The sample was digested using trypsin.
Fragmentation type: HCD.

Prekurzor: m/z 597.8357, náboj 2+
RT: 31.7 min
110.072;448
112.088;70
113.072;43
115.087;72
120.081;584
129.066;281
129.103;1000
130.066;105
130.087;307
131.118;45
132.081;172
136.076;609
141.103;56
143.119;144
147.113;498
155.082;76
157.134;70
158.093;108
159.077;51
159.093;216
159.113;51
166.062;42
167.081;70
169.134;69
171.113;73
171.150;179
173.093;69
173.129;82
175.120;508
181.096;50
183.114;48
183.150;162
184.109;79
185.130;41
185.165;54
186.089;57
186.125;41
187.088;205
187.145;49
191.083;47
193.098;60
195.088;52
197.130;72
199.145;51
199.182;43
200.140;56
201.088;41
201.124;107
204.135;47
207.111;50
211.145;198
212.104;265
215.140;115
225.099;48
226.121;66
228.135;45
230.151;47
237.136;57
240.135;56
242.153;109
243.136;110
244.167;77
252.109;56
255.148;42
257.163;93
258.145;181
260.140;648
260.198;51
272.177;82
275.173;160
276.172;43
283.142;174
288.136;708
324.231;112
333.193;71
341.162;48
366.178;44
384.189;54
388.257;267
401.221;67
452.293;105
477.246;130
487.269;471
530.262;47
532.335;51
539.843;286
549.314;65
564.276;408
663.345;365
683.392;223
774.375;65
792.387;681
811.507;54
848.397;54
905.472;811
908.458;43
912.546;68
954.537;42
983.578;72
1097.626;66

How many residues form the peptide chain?
The peptide has 11 residues.

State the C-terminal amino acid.
It is lysine (K).

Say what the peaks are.
147.113 -> y1 +K; 333.193 -> y2 +W; 487.269 -> y4 +PG; 683.392 -> y6 +PV; 912.546 -> y8 +TK; 983.578 -> y9 +A; 1097.626 -> y10 +N; 549.314 -> y10++; 212.104 -> b2 +PN; 283.142 -> b3 +A; 384.189 -> b4 +T; 129.103 -> y1-H2O; 130.087 -> y1-NH3; 366.178 -> b4-H2O; 184.109 -> a2; 255.148 -> a3; 159.093 -> imm(W)

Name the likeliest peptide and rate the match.
1. PNATKPVPGWK (confidence 0.99)

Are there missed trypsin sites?
No, none.

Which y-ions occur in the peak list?
y1, y2, y4, y6, y8, y9 and y10.